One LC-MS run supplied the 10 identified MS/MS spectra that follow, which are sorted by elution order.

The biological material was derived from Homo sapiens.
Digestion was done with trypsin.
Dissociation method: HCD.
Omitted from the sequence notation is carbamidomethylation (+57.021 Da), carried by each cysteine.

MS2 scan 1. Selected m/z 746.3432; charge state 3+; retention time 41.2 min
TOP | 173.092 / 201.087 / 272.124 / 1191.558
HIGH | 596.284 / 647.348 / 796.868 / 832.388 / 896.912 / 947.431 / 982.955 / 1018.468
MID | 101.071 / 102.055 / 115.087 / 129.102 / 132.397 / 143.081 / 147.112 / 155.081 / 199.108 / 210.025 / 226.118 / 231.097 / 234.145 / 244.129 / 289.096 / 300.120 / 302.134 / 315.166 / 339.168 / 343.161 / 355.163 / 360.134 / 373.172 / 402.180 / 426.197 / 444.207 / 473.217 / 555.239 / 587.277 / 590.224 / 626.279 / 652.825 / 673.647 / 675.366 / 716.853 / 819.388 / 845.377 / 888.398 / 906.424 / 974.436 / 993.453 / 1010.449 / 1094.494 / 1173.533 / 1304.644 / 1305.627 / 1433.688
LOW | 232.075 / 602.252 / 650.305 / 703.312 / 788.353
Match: AEAATEACQLPTSSGDAGRESK via the M+1 peak
Confidence: 0.99
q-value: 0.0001
Fragment matches: 101.071 -> imm. Q; 102.055 -> imm. E; 115.087 -> internal-AA-CO; 129.102 -> y1-H2O; 143.081 -> internal-AA; 147.112 -> y1; 173.092 -> a2; 199.108 -> internal-PT; 201.087 -> b2; 231.097 -> internal-TE; 232.075 -> internal-AC; 234.145 -> y2; 244.129 -> a3; 272.124 -> b3; 289.096 -> internal-CQ; 302.134 -> internal-ATE; 315.166 -> a4; 343.161 -> b4; 360.134 -> internal-ACQ; 373.172 -> y7-NH3^2+; 402.180 -> internal-CQL; 426.197 -> b5-H2O; 444.207 -> b5; 473.217 -> internal-ACQL; 555.239 -> b6-H2O; 587.277 -> y12-H2O^2+; 596.284 -> y12^2+; 626.279 -> b7-H2O; 647.348 -> y6; 652.825 -> y13^2+; 716.853 -> y14^2+; 788.353 -> y15-NH3^2+; 796.868 -> y15^2+; 819.388 -> y8; 832.388 -> y16^2+; 888.398 -> y17-NH3^2+; 896.912 -> y17^2+; 906.424 -> y9; 947.431 -> y18^2+; 974.436 -> y19-NH3^2+; 982.955 -> y19^2+; 993.453 -> y10; 1018.468 -> y20^2+; 1094.494 -> y11; 1191.558 -> y12; 1304.644 -> y13

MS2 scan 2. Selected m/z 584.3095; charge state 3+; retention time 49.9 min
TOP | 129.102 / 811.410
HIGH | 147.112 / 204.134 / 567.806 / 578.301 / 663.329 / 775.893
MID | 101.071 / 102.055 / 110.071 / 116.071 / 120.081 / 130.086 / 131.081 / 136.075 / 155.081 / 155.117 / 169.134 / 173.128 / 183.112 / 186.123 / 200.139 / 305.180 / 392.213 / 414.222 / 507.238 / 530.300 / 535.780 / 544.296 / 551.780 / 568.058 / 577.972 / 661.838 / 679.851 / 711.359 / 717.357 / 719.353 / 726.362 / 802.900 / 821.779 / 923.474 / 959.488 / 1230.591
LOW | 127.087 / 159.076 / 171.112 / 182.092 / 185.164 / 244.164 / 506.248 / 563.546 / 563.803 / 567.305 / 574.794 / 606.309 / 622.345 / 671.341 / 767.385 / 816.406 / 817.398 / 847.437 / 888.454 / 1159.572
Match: KAVEQRDFIGVDSTGK via the M+1 peak
Confidence: 0.99
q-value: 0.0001
Fragment matches: 101.071 -> imm. Q; 102.055 -> imm. E; 120.081 -> imm. F; 129.102 -> y1-H2O; 130.086 -> y1-NH3; 131.081 -> internal-TG-CO; 147.112 -> y1; 159.076 -> internal-TG; 171.112 -> internal-AV; 183.112 -> b2-NH3; 186.123 -> y2-H2O; 200.139 -> b2; 204.134 -> y2; 305.180 -> y3; 392.213 -> y4; 414.222 -> b7^2+; 507.238 -> y5; 535.780 -> b9-NH3^2+; 544.296 -> b9^2+; 563.803 -> b10-H2O^2+; 577.972 -> p-H2O^3+; 578.301 -> p-NH3^3+; 606.309 -> y6; 622.345 -> b11^2+; 661.838 -> y12^2+; 663.329 -> y7; 671.341 -> b12-NH3^2+; 679.851 -> b12^2+; 717.357 -> y13-H2O^2+; 726.362 -> y13^2+; 767.385 -> y14-NH3^2+; 775.893 -> y14^2+; 802.900 -> y15-NH3^2+; 811.410 -> y15^2+; 923.474 -> y9

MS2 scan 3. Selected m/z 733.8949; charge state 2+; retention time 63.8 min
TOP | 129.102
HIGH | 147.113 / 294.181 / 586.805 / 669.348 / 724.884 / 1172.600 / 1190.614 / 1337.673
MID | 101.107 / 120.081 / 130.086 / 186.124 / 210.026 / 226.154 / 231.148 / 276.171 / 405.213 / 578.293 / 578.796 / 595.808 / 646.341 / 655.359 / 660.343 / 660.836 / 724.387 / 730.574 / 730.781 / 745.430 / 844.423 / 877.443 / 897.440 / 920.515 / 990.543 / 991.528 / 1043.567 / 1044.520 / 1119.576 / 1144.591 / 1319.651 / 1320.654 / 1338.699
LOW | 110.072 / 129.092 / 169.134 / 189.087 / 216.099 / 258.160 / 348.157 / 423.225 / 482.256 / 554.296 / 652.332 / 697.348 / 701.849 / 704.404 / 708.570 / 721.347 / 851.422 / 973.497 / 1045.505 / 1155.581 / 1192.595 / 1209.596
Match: KFAELRSPNEFK via the M+1 peak
Confidence: 0.99
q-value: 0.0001
Fragment matches: 101.107 -> a1; 120.081 -> imm. F; 129.102 -> y1-H2O; 130.086 -> y1-NH3; 147.113 -> y1; 258.160 -> b2-H2O; 276.171 -> b2; 294.181 -> y2; 348.157 -> internal-FAE; 405.213 -> y3-H2O; 423.225 -> y3; 578.293 -> b10-NH3^2+; 578.796 -> b10-NH3^2+ iso1; 586.805 -> b10^2+; 595.808 -> y10^2+; 660.343 -> b11^2+; 660.836 -> y11-NH3^2+; 669.348 -> y11^2+; 721.347 -> y6; 724.387 -> p-H2O^2+; 724.884 -> p-NH3^2+; 745.430 -> b6; 877.443 -> y7; 973.497 -> y8-NH3; 990.543 -> y8; 1043.567 -> b9; 1119.576 -> y9; 1155.581 -> b10-NH3; 1172.600 -> b10; 1190.614 -> y10; 1319.651 -> b11; 1320.654 -> y11-NH3; 1337.673 -> y11

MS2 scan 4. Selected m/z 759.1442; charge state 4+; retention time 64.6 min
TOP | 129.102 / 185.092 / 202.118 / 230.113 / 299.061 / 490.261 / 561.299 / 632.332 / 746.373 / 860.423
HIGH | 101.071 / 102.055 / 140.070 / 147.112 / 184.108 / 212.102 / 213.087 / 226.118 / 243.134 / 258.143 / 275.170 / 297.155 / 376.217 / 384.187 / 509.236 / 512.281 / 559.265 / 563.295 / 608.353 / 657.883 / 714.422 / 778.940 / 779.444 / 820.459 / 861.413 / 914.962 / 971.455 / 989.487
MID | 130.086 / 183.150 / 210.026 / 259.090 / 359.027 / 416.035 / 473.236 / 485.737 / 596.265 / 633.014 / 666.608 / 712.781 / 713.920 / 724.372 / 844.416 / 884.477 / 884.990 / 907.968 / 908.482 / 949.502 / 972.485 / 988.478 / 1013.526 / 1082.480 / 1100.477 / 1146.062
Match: QTPQASKPPAPKTPIIEEEQNNAANTQK via the M+3 peak
Confidence: 0.90
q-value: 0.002
Fragment matches: 101.071 -> a1; 102.055 -> imm. E; 129.102 -> y1-H2O; 130.086 -> y1-NH3; 147.112 -> y1; 202.118 -> a2; 212.102 -> b2-H2O; 213.087 -> b2-NH3; 226.118 -> internal-PQ; 230.113 -> b2; 243.134 -> internal-IE; 258.143 -> y2-NH3; 259.090 -> internal-EE; 275.170 -> y2; 297.155 -> internal-PQA; 376.217 -> y3; 384.187 -> internal-PQAS; 473.236 -> y4-NH3; 485.737 -> y9-H2O^2+; 490.261 -> y4; 509.236 -> b5-NH3; 512.281 -> internal-PQASK; 559.265 -> y10^2+; 561.299 -> y5; 596.265 -> b6-NH3; 632.332 -> y6; 724.372 -> b20^3+; 746.373 -> y7; 860.423 -> y8; 884.477 -> b17-NH3^2+; 971.455 -> y9-NH3; 988.478 -> y9; 989.487 -> y9 iso1; 1013.526 -> b19-NH3^2+

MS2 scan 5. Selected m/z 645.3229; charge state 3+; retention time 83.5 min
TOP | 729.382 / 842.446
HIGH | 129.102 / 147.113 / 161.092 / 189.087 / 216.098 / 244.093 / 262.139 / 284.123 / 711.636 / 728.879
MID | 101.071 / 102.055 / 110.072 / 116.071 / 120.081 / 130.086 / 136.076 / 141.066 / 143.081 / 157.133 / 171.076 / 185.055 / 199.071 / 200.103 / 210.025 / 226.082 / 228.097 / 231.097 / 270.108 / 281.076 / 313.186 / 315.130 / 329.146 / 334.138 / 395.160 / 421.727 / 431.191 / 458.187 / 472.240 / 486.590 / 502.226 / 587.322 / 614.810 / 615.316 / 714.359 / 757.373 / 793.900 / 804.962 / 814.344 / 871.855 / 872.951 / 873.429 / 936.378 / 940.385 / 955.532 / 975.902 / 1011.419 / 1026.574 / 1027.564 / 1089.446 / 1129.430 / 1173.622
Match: TSGTEPADFALPSSRGGPGK via the M+2 peak
Confidence: 0.90
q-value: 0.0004
Fragment matches: 102.055 -> imm. E; 120.081 -> imm. F; 129.102 -> y1-H2O; 130.086 -> y1-NH3; 147.113 -> y1; 161.092 -> a2; 171.076 -> b2-H2O; 189.087 -> b2; 228.097 -> b3-H2O; 284.123 -> internal-PAD; 329.146 -> b4-H2O; 334.138 -> internal-ADF; 421.727 -> y9^2+; 431.191 -> internal-PADF; 458.187 -> b5-H2O; 502.226 -> internal-PADFA; 587.322 -> y12^2+; 615.316 -> internal-PADFAL; 728.879 -> y15^2+; 729.382 -> y15^2+ iso1; 842.446 -> y9; 955.532 -> y10; 1026.574 -> y11

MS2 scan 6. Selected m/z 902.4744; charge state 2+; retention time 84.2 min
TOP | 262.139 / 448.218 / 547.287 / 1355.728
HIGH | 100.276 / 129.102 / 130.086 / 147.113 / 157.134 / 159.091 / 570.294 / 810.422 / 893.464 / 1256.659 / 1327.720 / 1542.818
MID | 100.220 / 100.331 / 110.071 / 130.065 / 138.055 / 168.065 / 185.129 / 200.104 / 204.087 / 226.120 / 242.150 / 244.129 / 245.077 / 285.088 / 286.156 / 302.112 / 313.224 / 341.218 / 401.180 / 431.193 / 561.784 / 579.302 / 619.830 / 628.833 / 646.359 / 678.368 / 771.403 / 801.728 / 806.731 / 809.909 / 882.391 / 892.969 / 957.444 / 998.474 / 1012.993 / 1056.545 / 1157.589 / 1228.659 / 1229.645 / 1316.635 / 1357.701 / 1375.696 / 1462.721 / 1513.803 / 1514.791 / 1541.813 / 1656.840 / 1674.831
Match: AIGVSNQRETTVVWDK via the M+1 peak
Confidence: 0.99
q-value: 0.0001
Fragment matches: 129.102 -> y1-H2O; 130.086 -> y1-NH3; 147.113 -> y1; 157.134 -> a2; 159.091 -> imm. W; 185.129 -> b2; 242.150 -> b3; 244.129 -> y2-H2O; 262.139 -> y2; 286.156 -> internal-VW; 302.112 -> internal-WD; 313.224 -> a4; 341.218 -> b4; 401.180 -> internal-VWD; 431.193 -> y3-NH3; 448.218 -> y3; 547.287 -> y4; 570.294 -> b11-H2O^2+; 579.302 -> b11^2+; 619.830 -> b12-H2O^2+; 628.833 -> b12^2+; 646.359 -> y5; 678.368 -> b13^2+; 771.403 -> b14^2+; 809.909 -> y14^2+; 892.969 -> p-H2O^2+; 893.464 -> p-NH3^2+; 1056.545 -> b10; 1157.589 -> b11; 1228.659 -> a12; 1256.659 -> b12; 1355.728 -> b13; 1375.696 -> y11; 1462.721 -> y12; 1513.803 -> a14; 1541.813 -> b14; 1542.818 -> b14 iso1; 1656.840 -> b15

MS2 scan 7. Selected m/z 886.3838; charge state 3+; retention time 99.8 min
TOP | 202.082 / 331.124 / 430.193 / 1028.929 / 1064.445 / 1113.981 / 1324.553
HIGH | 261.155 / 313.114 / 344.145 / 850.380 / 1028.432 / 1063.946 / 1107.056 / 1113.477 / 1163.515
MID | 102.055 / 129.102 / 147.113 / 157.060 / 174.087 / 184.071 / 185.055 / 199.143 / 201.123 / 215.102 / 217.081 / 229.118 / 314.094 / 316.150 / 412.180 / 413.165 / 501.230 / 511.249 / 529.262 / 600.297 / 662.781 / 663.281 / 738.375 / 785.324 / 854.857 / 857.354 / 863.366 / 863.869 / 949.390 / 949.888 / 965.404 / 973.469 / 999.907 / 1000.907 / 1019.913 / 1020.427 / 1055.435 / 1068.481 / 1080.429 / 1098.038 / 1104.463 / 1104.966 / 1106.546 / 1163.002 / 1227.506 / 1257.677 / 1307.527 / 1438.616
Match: NSEVVAGTGDQCLPFDDTRCGDGGK via the M+2 peak
Confidence: 0.98
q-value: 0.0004
Fragment matches: 102.055 -> imm. E; 129.102 -> y1-H2O; 147.113 -> y1; 174.087 -> a2; 184.071 -> b2-H2O; 185.055 -> b2-NH3; 199.143 -> internal-VV; 201.123 -> internal-EV-CO; 202.082 -> b2; 217.081 -> internal-SE; 229.118 -> internal-EV; 261.155 -> y3; 313.114 -> b3-H2O; 314.094 -> b3-NH3; 316.150 -> internal-SEV; 331.124 -> b3; 412.180 -> b4-H2O; 413.165 -> b4-NH3; 430.193 -> b4; 511.249 -> b5-H2O; 529.262 -> b5; 600.297 -> b6; 662.781 -> y12^2+; 663.281 -> y12^2+ iso1; 850.380 -> y8; 854.857 -> y15-NH3^2+; 863.366 -> y15^2+; 863.869 -> y15^2+ iso1; 949.390 -> y17^2+; 949.888 -> y17^2+ iso1; 965.404 -> y9; 999.907 -> y18^2+; 1019.913 -> y19-NH3^2+; 1028.432 -> y19^2+; 1028.929 -> y19^2+ iso1; 1055.435 -> y20-NH3^2+; 1063.946 -> y20^2+; 1064.445 -> y20^2+ iso1; 1080.429 -> y10; 1104.463 -> y21-H2O^2+; 1104.966 -> y21-NH3^2+; 1113.477 -> y21^2+; 1113.981 -> y21^2+ iso1; 1163.002 -> y22^2+; 1227.506 -> y11; 1307.527 -> y12-NH3; 1324.553 -> y12

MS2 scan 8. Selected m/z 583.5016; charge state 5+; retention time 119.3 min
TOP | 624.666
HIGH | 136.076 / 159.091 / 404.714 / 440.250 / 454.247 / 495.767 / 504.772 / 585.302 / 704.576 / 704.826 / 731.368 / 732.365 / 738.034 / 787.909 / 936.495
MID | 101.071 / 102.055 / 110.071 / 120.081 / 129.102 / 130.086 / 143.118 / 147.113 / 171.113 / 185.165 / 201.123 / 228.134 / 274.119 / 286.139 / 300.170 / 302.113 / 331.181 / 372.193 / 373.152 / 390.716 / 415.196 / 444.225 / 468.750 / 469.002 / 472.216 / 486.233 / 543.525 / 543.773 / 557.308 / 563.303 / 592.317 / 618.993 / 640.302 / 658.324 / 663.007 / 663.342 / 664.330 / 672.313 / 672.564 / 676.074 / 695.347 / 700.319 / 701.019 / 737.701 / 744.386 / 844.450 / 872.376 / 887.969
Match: VADWLVQNDPSLLHRVGPGDDRHSTK via the M+1 peak
Confidence: 0.98
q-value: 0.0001
Fragment matches: 101.071 -> imm. Q; 110.071 -> imm. H; 129.102 -> y1-H2O; 130.086 -> y1-NH3; 143.118 -> a2; 147.113 -> y1; 159.091 -> imm. W; 171.113 -> b2; 286.139 -> b3; 372.193 -> y6^2+; 373.152 -> internal-ADW; 415.196 -> internal-DWL; 444.225 -> a4; 472.216 -> b4; 486.233 -> internal-ADWL; 557.308 -> a5; 563.303 -> y15^3+; 585.302 -> b5; 592.317 -> y16^3+; 624.666 -> y17^3+; 663.007 -> y18^3+; 663.342 -> y18^3+ iso1; 701.019 -> y19^3+; 731.368 -> y13^2+; 787.909 -> y14^2+; 844.450 -> y15^2+; 887.969 -> y16^2+; 936.495 -> y17^2+

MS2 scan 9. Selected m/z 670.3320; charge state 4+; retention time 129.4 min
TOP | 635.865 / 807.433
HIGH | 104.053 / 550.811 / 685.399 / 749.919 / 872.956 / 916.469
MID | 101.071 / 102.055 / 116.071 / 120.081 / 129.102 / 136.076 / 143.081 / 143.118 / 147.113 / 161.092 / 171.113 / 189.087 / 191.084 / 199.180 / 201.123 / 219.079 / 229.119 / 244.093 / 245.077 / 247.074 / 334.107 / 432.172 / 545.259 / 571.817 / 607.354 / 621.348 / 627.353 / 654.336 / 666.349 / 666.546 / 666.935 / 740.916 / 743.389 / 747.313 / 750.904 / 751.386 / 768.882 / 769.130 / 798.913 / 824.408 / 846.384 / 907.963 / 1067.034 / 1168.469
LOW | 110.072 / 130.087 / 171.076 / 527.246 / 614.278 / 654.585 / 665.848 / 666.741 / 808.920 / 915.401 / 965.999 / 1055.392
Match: STQDLSDVSMDEVGIPLRNTERSK via the M+1 peak
Confidence: 0.99
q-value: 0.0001
Fragment matches: 101.071 -> imm. Q; 102.055 -> imm. E; 104.053 -> imm. M; 129.102 -> y1-H2O; 130.087 -> y1-NH3; 143.118 -> internal-GI-CO; 147.113 -> y1; 161.092 -> a2; 171.076 -> b2-H2O; 171.113 -> internal-GI; 189.087 -> b2; 191.084 -> internal-SM-CO; 201.123 -> internal-LS; 219.079 -> internal-SM; 229.119 -> internal-DL; 244.093 -> internal-QD; 245.077 -> internal-DE; 247.074 -> internal-MD; 334.107 -> internal-SMD; 432.172 -> b4; 527.246 -> b5-H2O; 545.259 -> b5; 550.811 -> y9^2+; 607.354 -> y10^2+; 614.278 -> b6-H2O; 627.353 -> y11-NH3^2+; 635.865 -> y11^2+; 685.399 -> y12^2+; 740.916 -> y13-H2O^2+; 747.313 -> b7; 749.919 -> y13^2+; 798.913 -> y14-NH3^2+; 807.433 -> y14^2+; 846.384 -> b8; 872.956 -> y15^2+; 907.963 -> y16-NH3^2+; 915.401 -> b9-H2O; 916.469 -> y16^2+; 965.999 -> y17^2+; 1067.034 -> y19^2+

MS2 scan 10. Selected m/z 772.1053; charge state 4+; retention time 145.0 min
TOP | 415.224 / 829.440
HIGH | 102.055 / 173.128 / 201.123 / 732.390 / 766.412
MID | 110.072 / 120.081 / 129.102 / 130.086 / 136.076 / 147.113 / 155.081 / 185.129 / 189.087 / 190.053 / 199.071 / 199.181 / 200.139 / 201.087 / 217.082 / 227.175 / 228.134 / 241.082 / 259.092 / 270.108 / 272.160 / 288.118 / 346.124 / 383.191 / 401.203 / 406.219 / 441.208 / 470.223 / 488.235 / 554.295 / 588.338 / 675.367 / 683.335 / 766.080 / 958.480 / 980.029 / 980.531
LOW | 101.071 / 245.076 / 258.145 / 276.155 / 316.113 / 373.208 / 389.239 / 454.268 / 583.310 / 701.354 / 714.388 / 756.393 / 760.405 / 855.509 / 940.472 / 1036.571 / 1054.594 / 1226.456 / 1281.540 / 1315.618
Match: SLAESIDEALNCHPSGPMSEEPGSAQLEK via the M+2 peak
Confidence: 0.90
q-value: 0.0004
Fragment matches: 101.071 -> imm. Q; 102.055 -> imm. E; 110.072 -> imm. H; 129.102 -> y1-H2O; 130.086 -> y1-NH3; 147.113 -> y1; 155.081 -> internal-GP; 173.128 -> a2; 185.129 -> internal-LA; 189.087 -> internal-ES-CO; 199.071 -> internal-ES-H2O; 200.139 -> internal-LN-CO; 201.087 -> internal-AE; 201.123 -> b2; 217.082 -> internal-ES; 228.134 -> internal-LN; 241.082 -> internal-EE-H2O; 245.076 -> internal-DE; 258.145 -> y2-H2O; 259.092 -> internal-EE; 270.108 -> internal-AES-H2O; 272.160 -> b3; 276.155 -> y2; 288.118 -> internal-AES; 316.113 -> internal-DEA; 346.124 -> internal-SEE; 373.208 -> a4; 383.191 -> b4-H2O; 389.239 -> y3; 401.203 -> b4; 406.219 -> y8-H2O^2+; 415.224 -> y8^2+; 441.208 -> internal-PGSAQ; 470.223 -> b5-H2O; 488.235 -> b5; 554.295 -> internal-PGSAQL; 583.310 -> b6-H2O; 588.338 -> y5; 675.367 -> y6; 732.390 -> y7; 829.440 -> y8; 940.472 -> y9-H2O; 958.480 -> y9